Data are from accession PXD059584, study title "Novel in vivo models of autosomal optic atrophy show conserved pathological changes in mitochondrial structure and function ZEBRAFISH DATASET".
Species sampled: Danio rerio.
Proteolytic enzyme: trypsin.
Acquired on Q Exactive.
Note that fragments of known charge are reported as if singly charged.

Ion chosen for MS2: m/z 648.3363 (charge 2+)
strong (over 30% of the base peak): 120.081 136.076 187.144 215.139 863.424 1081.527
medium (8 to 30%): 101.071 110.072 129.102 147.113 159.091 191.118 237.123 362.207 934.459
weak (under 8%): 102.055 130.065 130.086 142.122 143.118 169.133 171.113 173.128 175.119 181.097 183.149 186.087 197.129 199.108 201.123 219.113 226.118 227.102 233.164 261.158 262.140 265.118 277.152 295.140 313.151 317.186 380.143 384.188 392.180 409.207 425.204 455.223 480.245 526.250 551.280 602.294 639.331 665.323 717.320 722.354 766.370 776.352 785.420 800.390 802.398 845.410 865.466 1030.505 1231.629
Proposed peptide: TLFAPTNAAFDK
Match probability: 0.99
Calculated mass: 1294.6558 Da
Precursor mass error: +1.8 ppm
Cleavages seen: 10 of 11
Measured neutral mass: 1294.658 Da
Specificity: one end was not made by the enzyme
Matched peaks: 120.081 -> imm. F; 129.102 -> y1-H2O; 130.086 -> y1-NH3; 147.113 -> y1; 171.113 -> int PT-CO; 181.097 -> int PT-H2O; 186.087 -> int NA; 187.144 -> a2; 191.118 -> int FA-CO; 197.129 -> b2-H2O; 199.108 -> int PT; 215.139 -> b2; 219.113 -> int FA; 233.164 -> int LF-CO; 261.158 -> int LF; 262.140 -> y2; 295.140 -> int PTN-H2O; 313.151 -> int PTN; 362.207 -> b3; 384.188 -> int APTN; 392.180 -> y3-NH3; 409.207 -> y3; 455.223 -> int PTNAA; 480.245 -> y4; 551.280 -> y5; 602.294 -> int PTNAAF; 639.331 -> precursor-H2O++; 665.323 -> y6; 766.370 -> y7; 845.410 -> y8-H2O; 863.424 -> y8; 934.459 -> y9; 1081.527 -> y10